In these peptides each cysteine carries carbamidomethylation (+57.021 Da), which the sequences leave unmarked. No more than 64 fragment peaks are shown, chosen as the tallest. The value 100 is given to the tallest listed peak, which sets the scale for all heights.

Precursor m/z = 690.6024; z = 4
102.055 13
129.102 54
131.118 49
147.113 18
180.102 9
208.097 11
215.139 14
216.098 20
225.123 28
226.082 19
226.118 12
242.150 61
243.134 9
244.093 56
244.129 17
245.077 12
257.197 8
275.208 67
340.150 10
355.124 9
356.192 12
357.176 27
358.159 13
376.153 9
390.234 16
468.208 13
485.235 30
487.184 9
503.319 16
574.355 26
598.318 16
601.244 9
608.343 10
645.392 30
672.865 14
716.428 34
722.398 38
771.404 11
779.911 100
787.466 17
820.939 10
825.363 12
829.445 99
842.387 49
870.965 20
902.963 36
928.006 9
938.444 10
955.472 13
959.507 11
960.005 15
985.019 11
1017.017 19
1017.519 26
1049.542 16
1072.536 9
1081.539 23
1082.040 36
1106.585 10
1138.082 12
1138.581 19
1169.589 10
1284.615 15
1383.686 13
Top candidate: LQNEIEDLM(+15.99)VDVERSNAAAAALDKK
Confidence: high, 99%
Formula: C115H195N33O43S
Error: -0.1 ppm
Cleavages seen: 20 of 24
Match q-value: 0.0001
Observed mass: 2758.380 Da
Order not shown by the fragments: L1-Q2, R14-A17
Annotated peaks:
- y15^2+, 779.911
- y16^2+, 829.445
- y2, 275.208
- b2, 242.150
- NE internal, 244.093
- y1-18, 129.102
- b7, 842.387
- y14^2+, 722.398
- y17^2+, 902.963
- y20^2+ iso1, 1082.040
- y7, 716.428
- y6, 645.392
- b4, 485.235
- b2-17, 225.123
- NEI internal, 357.176
- y19^2+ iso1, 1017.519
- y5, 574.355
- y20^2+, 1081.539
- NE-28 internal, 216.098
- y17-64^2+, 870.965
- NE-18 internal, 226.082
- y21^2+ iso1, 1138.581
- y19^2+, 1017.017
- y1, 147.113
- DK internal, 244.129
- y8, 787.466
- b5, 598.318
- y3, 390.234
- y4, 503.319
- y20-64^2+, 1049.542
- y18^2+ iso1, 960.005
- y13^2+, 672.865
- EI-28 internal, 215.139
- imm(E), 102.055
- b8, 955.472
- IED internal, 358.159
- b4-17, 468.208
- y21^2+, 1138.082
- b3, 356.192
- ED internal, 245.077
- b7-17, 825.363
- y18^2+, 959.507
- y15-17^2+, 771.404
- y19-64^2+, 985.019
- b8-17, 938.444
- y16-17^2+, 820.939
- IED-18 internal, 340.150
- y12^2+, 608.343
- DLM(+15.99) internal, 376.153
- y20-18^2+, 1072.536
- EI internal, 243.134
- y2-18, 257.197

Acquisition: Sample from Homo sapiens. Experimental condition: material: right atrium biopsy; clinical group: mitral valve regurgitation; fraction: 2. Digestion enzyme: trypsin. Acquisition: HCD on Q Exactive.